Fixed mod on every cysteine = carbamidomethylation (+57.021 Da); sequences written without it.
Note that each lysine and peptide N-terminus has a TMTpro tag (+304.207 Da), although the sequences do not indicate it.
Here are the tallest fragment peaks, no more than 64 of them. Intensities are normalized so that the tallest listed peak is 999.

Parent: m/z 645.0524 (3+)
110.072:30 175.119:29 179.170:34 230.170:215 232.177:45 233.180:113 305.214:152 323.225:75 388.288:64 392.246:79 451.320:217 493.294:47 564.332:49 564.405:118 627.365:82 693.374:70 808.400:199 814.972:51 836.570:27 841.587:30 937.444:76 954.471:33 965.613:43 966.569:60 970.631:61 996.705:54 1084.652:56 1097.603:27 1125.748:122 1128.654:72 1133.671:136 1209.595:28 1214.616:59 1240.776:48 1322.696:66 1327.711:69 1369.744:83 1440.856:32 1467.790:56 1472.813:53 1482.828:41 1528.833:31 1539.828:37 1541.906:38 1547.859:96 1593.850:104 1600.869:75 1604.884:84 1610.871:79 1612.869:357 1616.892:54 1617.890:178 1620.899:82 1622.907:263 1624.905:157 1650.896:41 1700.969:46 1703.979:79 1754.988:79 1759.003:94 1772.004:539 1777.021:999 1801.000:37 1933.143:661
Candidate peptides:
1. STAEDEKLK - 99%
Mods: only the fixed ones
Chemical formula: C66[13C]21H148N14[15N]6O27
Calculated monoisotopic mass: 1932.1349 Da
Precursor error: +0.2 ppm
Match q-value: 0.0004
Protein's organism: Python bivittatus
Measured neutral mass: 1932.135 Da
Ions assigned:
110.072 30 unassigned
175.119 29 unassigned
179.170 34 unassigned
230.170 215 unassigned
232.177 45 unassigned
233.180 113 unassigned
305.214 152 cleaved tag
323.225 75 unassigned
388.288 64 unassigned
392.246 79 b1+
451.320 217 y1+
493.294 47 b2+
564.332 49 b3+
564.405 118 y2+
627.365 82 unassigned
693.374 70 b4+
808.400 199 b5+
814.972 51 unassigned
836.570 27 unassigned
841.587 30 unassigned
937.444 76 b6+
954.471 33 unassigned
965.613 43 unassigned
966.569 60 unassigned
970.631 61 unassigned
996.705 54 y3+
1084.652 56 unassigned
1097.603 27 unassigned
1125.748 122 y4+
1128.654 72 unassigned
1133.671 136 unassigned
1209.595 28 unassigned
1214.616 59 unassigned
1240.776 48 y5+
1322.696 66 unassigned
1327.711 69 unassigned
1369.744 83 b7+
1440.856 32 y7+
1467.790 56 unassigned
1472.813 53 unassigned
1482.828 41 b8+
1528.833 31 unassigned
1539.828 37 unassigned
1541.906 38 y8+
1547.859 96 unassigned
1593.850 104 unassigned
1600.869 75 unassigned
1604.884 84 unassigned
1610.871 79 unassigned
1612.869 357 unassigned
1616.892 54 unassigned
1617.890 178 unassigned
1620.899 82 unassigned
1622.907 263 unassigned
1624.905 157 unassigned
1650.896 41 unassigned
1700.969 46 unassigned
1703.979 79 unassigned
1754.988 79 unassigned
1759.003 94 unassigned
1772.004 539 unassigned
1777.021 999 unassigned
1801.000 37 unassigned
1933.143 661 prec+

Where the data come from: The biological source of the sample is Python bivittatus. For digestion, trypsin was used. For these measurements the instrument was Q Exactive HF-X. The software merged each recognised isotope cluster into one peak at charge 1.